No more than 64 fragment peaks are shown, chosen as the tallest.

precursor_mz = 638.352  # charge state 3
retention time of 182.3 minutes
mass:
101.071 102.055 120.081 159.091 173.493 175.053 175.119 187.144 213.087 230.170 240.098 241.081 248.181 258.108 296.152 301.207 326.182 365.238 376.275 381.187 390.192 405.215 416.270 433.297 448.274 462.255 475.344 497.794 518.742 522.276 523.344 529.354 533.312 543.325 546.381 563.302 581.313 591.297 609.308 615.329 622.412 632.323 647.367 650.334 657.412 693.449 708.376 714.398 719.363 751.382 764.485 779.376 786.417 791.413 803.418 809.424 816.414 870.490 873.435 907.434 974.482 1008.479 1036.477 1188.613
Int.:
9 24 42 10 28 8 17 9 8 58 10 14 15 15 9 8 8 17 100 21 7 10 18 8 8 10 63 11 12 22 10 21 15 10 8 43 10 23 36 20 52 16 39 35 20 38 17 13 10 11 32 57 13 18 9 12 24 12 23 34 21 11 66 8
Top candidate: (tmt)-AFDSEQEIAAFVK(tmt) 0.99
Mods: a TMT 6/10/11-plex tag on the N-terminus and a TMT 6/10/11-plex tag on K13; Elemental formula: C82[13C]8H139N17[15N]2O26; Calculated mass: 1912.0348 Da; Intensity explained: 53%; Backbone bonds with an ion: 12 of 12; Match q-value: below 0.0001; Order not shown by the fragments: none
Fragment matches: 376.275 y1, 475.344 y2, 622.412 y3, 693.449 y4, 764.485 y5, 301.207 b1, 448.274 b2, 563.302 b3, 650.334 b4, 779.376 b5, 907.434 b6, 1036.477 b7, 632.323 b4-H2O, 751.382 a5, 1008.479 a7, 240.098 EQ-H2O internal, 258.108 EQ internal, 101.071 imm(Q), 102.055 imm(E), 120.081 imm(F), 230.170 intact tag

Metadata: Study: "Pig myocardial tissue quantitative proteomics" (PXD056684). Species of origin: Sus scrofa domesticus. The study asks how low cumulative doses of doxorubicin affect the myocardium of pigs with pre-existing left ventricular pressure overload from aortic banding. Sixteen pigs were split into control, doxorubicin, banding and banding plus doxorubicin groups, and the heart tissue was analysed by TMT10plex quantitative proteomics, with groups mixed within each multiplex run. Cleaved with trypsin. How were the spectra acquired? On Orbitrap Fusion, using HCD.